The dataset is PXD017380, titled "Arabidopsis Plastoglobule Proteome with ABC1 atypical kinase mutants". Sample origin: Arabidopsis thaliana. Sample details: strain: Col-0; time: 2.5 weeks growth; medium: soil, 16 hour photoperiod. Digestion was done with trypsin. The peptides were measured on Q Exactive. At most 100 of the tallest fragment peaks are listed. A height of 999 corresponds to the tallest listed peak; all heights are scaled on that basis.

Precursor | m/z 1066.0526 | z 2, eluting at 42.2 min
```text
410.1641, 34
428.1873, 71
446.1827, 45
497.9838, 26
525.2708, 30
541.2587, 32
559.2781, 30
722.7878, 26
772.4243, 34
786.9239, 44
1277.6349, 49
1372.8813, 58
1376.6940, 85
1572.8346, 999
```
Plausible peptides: {"DTATGIPVVNDSTWDSLVLK": "uncertain"}
Peak assignments: y11 1277.6349, y12 1376.6940, y14 1572.8346, y14^2 786.9239, b5 446.1827, b6 559.2781, b6-18 541.2587, PVVND internal 525.2708